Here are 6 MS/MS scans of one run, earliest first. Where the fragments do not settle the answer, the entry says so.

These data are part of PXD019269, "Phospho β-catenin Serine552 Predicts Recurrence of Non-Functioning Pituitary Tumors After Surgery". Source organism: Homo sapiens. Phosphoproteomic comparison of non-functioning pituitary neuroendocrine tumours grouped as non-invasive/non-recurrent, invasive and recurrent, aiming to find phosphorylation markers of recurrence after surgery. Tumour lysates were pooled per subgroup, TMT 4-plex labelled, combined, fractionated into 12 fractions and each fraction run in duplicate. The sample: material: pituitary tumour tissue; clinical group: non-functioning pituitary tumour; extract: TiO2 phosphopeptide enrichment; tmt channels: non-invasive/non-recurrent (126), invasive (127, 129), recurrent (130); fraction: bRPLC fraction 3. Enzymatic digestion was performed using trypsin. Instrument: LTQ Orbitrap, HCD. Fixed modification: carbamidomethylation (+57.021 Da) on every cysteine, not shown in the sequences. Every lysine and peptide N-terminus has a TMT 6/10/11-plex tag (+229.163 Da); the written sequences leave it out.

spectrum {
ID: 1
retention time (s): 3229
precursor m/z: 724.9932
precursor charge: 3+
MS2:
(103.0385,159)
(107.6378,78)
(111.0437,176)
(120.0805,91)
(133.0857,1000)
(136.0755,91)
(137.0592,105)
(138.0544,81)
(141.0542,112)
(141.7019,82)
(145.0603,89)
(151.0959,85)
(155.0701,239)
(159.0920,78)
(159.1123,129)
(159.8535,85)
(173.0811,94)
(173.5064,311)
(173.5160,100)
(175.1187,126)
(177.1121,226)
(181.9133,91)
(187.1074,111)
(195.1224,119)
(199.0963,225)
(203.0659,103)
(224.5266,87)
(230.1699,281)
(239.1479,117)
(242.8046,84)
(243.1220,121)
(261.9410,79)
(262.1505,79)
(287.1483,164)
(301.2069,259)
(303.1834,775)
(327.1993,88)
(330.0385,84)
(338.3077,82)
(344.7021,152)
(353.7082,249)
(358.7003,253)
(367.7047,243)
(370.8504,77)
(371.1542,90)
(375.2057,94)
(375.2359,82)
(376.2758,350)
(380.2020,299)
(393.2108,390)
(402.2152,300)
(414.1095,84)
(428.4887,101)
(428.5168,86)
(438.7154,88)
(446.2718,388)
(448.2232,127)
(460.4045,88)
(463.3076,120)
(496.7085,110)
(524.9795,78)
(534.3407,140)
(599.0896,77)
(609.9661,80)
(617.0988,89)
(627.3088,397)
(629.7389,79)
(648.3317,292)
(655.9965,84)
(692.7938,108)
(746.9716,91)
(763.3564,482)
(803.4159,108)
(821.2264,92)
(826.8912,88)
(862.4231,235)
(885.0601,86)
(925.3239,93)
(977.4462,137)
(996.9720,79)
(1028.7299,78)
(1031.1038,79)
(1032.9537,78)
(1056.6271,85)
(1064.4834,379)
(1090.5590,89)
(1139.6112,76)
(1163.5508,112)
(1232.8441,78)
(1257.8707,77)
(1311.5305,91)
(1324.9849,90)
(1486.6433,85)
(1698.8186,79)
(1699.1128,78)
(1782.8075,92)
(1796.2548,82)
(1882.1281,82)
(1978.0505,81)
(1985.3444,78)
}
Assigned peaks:
* 175.1187 = y1 +R
* 262.1505 = y2 +S
* 375.2359 = y3 +L
* 446.2718 = y4 +A
* 648.3317 = y6 +SD
* 763.3564 = y7 +D
* 862.4231 = y8 +V
* 977.4462 = y9 +D
* 1064.4834 = y10 +S
* 1163.5508 = y11 +V
* 301.2069 = b1 +A
* 627.3088 = b4-H3PO4
* 230.1699 = tag ion
ID: APCS(+79.97)PTSVSDVDSDALSR, high

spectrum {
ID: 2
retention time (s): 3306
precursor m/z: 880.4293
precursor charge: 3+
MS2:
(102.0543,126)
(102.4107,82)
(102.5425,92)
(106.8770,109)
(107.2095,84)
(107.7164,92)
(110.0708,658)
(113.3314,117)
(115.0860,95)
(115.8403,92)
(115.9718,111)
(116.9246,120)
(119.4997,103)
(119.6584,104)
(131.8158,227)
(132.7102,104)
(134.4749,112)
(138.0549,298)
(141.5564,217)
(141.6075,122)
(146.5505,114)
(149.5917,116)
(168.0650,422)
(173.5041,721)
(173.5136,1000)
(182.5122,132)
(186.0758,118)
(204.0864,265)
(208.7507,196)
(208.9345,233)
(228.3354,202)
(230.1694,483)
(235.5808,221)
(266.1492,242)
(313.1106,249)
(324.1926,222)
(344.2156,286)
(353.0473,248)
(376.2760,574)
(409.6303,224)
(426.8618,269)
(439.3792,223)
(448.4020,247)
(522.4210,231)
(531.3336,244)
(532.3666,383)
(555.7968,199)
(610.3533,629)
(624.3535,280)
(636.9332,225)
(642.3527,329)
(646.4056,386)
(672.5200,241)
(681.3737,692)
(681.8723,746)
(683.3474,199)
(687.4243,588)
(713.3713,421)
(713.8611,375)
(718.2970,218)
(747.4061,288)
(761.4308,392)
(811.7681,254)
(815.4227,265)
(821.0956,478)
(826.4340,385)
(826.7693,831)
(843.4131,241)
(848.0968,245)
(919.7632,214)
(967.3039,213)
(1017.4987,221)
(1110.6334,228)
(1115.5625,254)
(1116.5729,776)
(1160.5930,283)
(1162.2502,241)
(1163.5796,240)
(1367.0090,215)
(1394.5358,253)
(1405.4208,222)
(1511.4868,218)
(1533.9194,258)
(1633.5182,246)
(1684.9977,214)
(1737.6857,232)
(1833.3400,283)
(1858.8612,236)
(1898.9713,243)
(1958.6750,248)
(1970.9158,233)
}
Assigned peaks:
* 376.2760 = y1 +K
* 532.3666 = y3 +GV
* 646.4056 = y4 +N
* 761.4308 = y5 +D
* 1116.5729 = y8 +PEE
* 531.3336 = b3 +STI
* 687.4243 = b5 +GV
* 713.3713 = b12-H3PO4++
* 102.0543 = imm. E
* 110.0708 = imm. H
* 230.1694 = tag ion
ID: STIGVM(+15.99)VTAS(+79.97)HNPEEDNGVK, low or STIGVM(+15.99)VT(+79.97)ASHNPEEDNGVK, low
Too few site-determining ions to place the modification firmly.

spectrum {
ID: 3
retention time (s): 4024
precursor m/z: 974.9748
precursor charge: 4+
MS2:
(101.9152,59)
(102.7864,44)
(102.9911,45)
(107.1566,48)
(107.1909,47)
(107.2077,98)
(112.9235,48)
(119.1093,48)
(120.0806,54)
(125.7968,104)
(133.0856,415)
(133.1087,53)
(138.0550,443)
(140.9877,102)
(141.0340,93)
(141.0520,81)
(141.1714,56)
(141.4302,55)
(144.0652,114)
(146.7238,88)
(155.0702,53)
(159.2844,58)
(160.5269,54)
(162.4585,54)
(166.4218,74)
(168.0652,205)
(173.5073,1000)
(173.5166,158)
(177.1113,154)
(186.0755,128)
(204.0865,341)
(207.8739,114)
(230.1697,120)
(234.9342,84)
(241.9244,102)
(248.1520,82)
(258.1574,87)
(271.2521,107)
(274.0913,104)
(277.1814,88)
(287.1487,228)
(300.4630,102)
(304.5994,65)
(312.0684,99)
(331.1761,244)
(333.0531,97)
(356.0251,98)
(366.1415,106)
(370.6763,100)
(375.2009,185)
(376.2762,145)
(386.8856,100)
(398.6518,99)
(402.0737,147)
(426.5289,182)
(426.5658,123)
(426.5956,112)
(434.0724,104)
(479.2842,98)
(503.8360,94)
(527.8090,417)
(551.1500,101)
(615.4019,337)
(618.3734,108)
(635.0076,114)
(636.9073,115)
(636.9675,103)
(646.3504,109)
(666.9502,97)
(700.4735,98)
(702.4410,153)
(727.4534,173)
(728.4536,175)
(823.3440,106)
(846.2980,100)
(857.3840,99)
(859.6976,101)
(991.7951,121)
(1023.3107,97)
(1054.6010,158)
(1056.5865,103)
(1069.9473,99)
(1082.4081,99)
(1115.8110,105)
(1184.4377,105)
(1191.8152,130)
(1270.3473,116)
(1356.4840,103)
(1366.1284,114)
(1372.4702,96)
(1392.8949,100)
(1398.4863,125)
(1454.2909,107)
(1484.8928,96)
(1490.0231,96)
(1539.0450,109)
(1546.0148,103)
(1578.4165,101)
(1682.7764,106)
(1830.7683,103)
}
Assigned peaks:
* 376.2762 = y1 +K
* 615.4019 = y4 +PAA
* 702.4410 = y5 +S
* 479.2842 = y8++ +PSA
* 1054.6010 = y9 +P
* 527.8090 = y9++
* 727.4534 = b5
* 1366.1284 = y28-NH3++
* 230.1697 = tag ion
ID: VGIVEPS(+79.97)SATSGDSDDAAPSGSGTLSSTPPSASPAAK, very low or VGIVEPSS(+79.97)ATSGDSDDAAPSGSGTLSSTPPSASPAAK, very low or VGIVEPSSATS(+79.97)GDSDDAAPSGSGTLSSTPPSASPAAK, very low or VGIVEPSSATSGDSDDAAPSGSGTLS(+79.97)STPPSASPAAK, very low
Too few site-determining ions to place the modification firmly.

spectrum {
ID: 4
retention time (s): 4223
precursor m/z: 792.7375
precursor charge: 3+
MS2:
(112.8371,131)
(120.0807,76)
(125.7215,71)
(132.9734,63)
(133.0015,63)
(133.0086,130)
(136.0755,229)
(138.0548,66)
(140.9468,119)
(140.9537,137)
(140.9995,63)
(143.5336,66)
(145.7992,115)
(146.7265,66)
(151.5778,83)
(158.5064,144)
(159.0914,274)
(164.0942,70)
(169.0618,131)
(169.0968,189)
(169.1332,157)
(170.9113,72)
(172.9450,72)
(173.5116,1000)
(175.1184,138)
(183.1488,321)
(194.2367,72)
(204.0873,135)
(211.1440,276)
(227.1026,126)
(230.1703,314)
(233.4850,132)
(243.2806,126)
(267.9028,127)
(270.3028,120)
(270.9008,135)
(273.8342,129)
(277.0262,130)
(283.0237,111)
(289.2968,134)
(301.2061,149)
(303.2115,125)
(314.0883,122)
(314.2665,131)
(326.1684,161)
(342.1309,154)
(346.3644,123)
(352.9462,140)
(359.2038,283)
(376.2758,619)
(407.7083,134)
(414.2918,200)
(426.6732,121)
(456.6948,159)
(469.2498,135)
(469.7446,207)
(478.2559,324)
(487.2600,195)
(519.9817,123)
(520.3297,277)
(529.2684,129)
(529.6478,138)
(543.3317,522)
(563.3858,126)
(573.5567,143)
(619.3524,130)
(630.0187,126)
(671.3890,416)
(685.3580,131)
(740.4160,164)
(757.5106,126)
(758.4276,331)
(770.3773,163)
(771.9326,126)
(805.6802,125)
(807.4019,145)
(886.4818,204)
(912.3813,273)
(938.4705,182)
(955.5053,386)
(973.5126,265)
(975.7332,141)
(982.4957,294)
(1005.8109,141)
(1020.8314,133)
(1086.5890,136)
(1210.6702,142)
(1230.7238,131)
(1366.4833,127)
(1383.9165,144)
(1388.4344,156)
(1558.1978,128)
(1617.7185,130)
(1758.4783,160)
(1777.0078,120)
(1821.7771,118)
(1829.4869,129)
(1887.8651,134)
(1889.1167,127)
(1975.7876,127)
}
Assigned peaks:
* 175.1184 = y1 +R
* 359.2038 = y3 +PS
* 912.3813 = y8
* 456.6948 = y8++
* 301.2061 = b1 +A
* 414.2918 = b2 +L
* 543.3317 = b3 +E
* 671.3890 = b4 +Q
* 758.4276 = b5 +S
* 886.4818 = b6 +Q
* 973.5126 = b7 +S
* 1086.5890 = b8 +L
* 529.2684 = y5-H3PO4
* 407.7083 = y8-H3PO4++
* 982.4957 = y10-H3PO4
* 740.4160 = b5-H2O
* 955.5053 = b7-H2O
* 230.1703 = tag ion
ID: ALEQSQSLPLPAPTSTS(+79.97)PSR, high or ALEQSQSLPLPAPTST(+79.97)SPSR, very low
Too few site-determining ions to place the modification firmly.

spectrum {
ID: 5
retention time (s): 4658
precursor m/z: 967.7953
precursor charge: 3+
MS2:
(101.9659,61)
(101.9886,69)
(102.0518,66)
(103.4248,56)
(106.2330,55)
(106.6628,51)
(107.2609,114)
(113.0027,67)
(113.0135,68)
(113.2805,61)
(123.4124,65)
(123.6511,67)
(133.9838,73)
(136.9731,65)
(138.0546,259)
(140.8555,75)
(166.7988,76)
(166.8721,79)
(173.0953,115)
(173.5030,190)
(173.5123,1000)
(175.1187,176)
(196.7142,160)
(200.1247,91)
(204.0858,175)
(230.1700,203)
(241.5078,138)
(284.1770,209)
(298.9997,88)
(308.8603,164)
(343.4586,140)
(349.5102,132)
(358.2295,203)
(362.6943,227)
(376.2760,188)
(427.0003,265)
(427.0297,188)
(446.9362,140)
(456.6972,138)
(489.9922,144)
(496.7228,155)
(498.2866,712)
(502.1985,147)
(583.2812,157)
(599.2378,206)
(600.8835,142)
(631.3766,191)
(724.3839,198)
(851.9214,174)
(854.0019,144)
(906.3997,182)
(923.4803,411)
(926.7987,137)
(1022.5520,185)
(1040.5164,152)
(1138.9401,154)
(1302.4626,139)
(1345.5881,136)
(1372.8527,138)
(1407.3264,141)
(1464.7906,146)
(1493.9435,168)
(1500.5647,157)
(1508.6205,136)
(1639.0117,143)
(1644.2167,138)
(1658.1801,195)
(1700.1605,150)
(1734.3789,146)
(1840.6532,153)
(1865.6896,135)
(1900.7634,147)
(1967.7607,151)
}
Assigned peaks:
* 175.1187 = y1 +R
* 631.3766 = y5
* 923.4803 = y7 +YE
* 1022.5520 = y8 +V
* 1040.5164 = y19++
* 358.2295 = b1 +Q
* 498.2866 = b3-H3PO4
* 724.3839 = b5-H3PO4
* 599.2378 = int PDGSQN
* 230.1700 = tag ion
ID: QAS(+79.97)PETSASPDGSQNLVYETELLR, high

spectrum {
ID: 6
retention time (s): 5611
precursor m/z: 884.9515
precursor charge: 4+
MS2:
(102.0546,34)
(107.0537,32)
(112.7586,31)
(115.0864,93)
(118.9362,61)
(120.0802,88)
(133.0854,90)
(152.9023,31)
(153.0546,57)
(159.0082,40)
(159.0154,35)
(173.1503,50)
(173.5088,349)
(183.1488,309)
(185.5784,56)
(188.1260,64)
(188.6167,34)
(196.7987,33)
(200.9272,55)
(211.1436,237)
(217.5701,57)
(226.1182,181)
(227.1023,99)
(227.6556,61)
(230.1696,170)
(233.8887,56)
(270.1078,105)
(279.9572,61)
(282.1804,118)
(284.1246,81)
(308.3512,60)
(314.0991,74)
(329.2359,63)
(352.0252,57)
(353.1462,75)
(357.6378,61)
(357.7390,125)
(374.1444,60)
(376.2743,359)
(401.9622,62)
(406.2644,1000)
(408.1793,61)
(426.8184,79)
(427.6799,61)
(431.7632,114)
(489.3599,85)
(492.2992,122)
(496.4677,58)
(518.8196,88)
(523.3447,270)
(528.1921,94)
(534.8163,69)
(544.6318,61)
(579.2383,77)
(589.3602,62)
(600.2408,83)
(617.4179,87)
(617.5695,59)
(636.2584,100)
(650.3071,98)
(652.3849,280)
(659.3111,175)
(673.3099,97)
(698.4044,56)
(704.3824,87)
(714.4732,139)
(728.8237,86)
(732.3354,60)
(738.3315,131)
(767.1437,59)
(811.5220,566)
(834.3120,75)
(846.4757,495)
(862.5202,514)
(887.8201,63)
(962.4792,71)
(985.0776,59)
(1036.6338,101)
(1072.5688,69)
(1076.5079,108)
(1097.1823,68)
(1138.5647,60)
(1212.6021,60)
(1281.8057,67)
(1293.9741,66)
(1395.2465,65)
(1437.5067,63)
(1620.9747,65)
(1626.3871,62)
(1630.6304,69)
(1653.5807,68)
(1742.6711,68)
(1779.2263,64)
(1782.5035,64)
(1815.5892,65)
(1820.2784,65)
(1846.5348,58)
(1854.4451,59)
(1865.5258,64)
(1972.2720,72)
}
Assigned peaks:
* 376.2743 = y1 +K
* 489.3599 = y2 +L
* 617.4179 = y3 +Q
* 714.4732 = y4 +P
* 357.7390 = y4++
* 811.5220 = y5 +P
* 406.2644 = y5++
* 1036.6338 = y7 +PQ
* 518.8196 = y7++
* 846.4757 = b6
* 1072.5688 = b8 +PE
* 270.1078 = int GDP
* 282.1804 = int PLA
* 284.1246 = int GPE
* 528.1921 = int PEEGD
* 102.0546 = imm. E
* 230.1696 = tag ion
ID: LSLTSDPEEGDPLALGPES(+79.97)PGEPQPPQLK, high